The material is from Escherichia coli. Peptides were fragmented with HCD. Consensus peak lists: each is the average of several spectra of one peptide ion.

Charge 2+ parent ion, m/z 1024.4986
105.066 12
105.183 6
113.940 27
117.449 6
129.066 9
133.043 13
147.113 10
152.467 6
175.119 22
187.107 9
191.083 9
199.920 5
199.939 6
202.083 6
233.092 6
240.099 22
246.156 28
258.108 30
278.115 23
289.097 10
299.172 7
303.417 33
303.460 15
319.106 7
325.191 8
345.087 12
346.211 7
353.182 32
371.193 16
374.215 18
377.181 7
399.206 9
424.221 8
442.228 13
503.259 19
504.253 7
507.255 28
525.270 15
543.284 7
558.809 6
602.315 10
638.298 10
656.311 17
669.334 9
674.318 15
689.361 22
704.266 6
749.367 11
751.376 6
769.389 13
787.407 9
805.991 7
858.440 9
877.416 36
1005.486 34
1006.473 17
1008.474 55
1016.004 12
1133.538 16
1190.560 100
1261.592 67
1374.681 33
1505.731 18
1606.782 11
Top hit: EQLATMLAGQQGMSVEQAR, 0.99
Modifications: none | Elemental formula: C83H142N26O30S2 | Monoisotopic mass: 2046.9827 Da | Residues whose order the peaks leave open: E1-Q2, G12-M13
Fragment assignments: [(129.066, "internal AG"), (175.119, "y1"), (187.107, "internal SV"), (233.092, "internal TM"), (240.099, "b2-H2O"), (246.156, "y2"), (258.108, "b2"), (353.182, "b3-H2O"), (371.193, "b3"), (374.215, "y3"), (424.221, "b4-H2O"), (442.228, "b4"), (503.259, "y4"), (525.270, "b5-H2O"), (543.284, "b5"), (602.315, "y5"), (656.311, "b6-H2O"), (674.318, "b6"), (689.361, "y6"), (769.389, "b7-H2O"), (787.407, "b7"), (858.440, "b8"), (877.416, "y8"), (1005.486, "y9"), (1006.473, "y9 M+1"), (1016.004, "prec-NH3 2+"), (1133.538, "y10"), (1190.560, "y11"), (1261.592, "y12"), (1374.681, "y13"), (1505.731, "y14"), (1606.782, "y15")]